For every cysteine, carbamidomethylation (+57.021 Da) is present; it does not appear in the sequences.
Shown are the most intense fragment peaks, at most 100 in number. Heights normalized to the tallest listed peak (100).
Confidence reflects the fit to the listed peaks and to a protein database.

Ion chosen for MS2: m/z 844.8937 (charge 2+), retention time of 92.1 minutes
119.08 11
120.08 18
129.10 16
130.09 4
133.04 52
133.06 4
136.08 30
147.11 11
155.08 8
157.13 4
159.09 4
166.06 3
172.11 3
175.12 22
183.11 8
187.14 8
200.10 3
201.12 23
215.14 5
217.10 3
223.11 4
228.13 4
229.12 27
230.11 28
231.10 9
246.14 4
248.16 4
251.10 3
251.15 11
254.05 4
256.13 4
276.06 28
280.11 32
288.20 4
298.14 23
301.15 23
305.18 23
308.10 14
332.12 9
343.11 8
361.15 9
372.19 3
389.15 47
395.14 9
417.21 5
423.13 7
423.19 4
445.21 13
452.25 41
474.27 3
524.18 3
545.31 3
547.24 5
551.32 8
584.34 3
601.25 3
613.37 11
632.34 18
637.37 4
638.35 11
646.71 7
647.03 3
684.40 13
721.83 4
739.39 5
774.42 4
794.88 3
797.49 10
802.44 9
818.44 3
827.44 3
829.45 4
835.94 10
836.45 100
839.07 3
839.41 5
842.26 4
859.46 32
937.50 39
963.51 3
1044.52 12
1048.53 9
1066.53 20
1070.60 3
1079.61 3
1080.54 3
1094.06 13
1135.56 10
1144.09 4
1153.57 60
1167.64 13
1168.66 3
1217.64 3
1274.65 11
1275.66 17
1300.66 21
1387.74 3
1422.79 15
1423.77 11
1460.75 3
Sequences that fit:
#1 IDCFSETPTSVFGTK: 0.99
Modifications: only the fixed ones
Calculated monoisotopic mass: 1687.7763 Da
Mass error: -2.1 ppm
Explained intensity: 53%
Protein match: Nucleolar protein 56 (NEMVEDRAFT_v1g170437, A7SGM6)
Taxon: Nematostella vectensis
Observed mass: 1687.773 Da
Order not fixed by the main ion series: I1-D2
Peak labels: 147.11: y(1) +K, 248.16: y(2) +T, 305.18: y(3) +G, 452.25: y(4) +F, 551.32: y(5) +V, 638.35: y(6) +S, 739.39: y(7) +T, 836.45: y(8) +P, 937.50: y(9) +T, 1066.53: y(10) +E, 1153.57: y(11) +S, 229.12: b(2) +ID, 389.15: b(3) +C, 129.10: y(1)-H2O, 130.09: y(1)-NH3, 818.44: y(8)-H2O, 1048.53: y(10)-H2O, 1135.56: y(11)-H2O, 721.83: y(13)-H2O²⁺, 201.12: a(2), 361.15: a(3), 231.10: internal ET, 276.06: internal DC, 280.11: internal CF-CO, 308.10: internal CF, 395.14: internal CFS, 423.13: internal DCF, 524.18: internal CFSE, 120.08: Imm-F, 133.04: Imm-C(cam)

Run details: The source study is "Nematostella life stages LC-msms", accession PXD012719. The sample is from Nematostella vectensis. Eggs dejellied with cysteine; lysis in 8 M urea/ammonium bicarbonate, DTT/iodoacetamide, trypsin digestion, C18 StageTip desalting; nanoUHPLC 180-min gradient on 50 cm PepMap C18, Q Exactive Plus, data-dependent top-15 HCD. The proteins underwent trypsin digestion. Precursors were fragmented using HCD.